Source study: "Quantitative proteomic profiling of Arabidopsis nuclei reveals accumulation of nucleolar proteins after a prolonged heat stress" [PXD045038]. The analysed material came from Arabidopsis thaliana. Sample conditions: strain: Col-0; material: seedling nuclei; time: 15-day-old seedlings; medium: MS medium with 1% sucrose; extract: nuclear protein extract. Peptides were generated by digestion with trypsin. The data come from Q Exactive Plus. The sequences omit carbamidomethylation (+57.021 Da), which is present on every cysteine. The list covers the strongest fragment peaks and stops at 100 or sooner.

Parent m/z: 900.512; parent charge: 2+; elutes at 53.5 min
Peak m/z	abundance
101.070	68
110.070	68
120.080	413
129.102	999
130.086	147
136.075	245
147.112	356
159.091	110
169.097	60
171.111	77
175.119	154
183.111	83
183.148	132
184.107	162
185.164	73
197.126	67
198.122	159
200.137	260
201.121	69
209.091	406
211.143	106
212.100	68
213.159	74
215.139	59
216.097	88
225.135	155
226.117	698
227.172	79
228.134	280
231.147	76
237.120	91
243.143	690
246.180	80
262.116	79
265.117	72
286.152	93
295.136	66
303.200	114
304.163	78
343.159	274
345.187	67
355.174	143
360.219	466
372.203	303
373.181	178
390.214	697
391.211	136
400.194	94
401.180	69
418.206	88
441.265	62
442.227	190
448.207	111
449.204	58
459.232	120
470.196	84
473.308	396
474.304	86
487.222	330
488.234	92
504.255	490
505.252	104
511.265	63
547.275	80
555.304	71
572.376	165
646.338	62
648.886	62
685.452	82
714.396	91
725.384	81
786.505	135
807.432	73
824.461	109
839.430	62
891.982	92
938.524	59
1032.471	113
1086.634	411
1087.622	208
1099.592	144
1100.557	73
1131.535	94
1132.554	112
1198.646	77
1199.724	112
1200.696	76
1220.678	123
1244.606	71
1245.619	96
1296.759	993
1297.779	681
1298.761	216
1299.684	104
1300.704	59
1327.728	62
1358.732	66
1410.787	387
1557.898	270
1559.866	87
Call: NKFNPLWNTLVLGGVK
Match confidence: 99%
Formula: C85H134N22O21 | Calculated monoisotopic mass: 1799.0094 Da | Share of listed intensity explained: 61% | Bonds covered: 13 of 15
What each peak is: y1 (147.112), y2 (246.180), y3 (303.200), y4 (360.219), y5 (473.308), y6 (572.376), y7 (685.452), y8 (786.505), y10 (1086.634), y11 (1199.724), y12 (1296.759), y12^2 (648.886), y13 (1410.787), y14 (1557.898), b2 (243.143), b3 (390.214), b4 (504.255), b6 (714.396), b11 (1327.728), y1-H2O (129.102), y1-NH3 (130.086), b2-H2O (225.135), b2-NH3 (226.117), b3-H2O (372.203), b3-NH3 (373.181), b4-NH3 (487.222), parent-NH3^2 (891.982), int LG (171.111), int PL-CO (183.148), int NP-CO (184.107), int LV-CO (185.164), int TL-H2O (197.126), int PL (211.143), int NP (212.100), int LV (213.159), int TL (215.139), int NT (216.097), int LGG (228.134), int FN (262.116), int NPLW (511.265), Imm-F (120.080), Imm-W (159.091)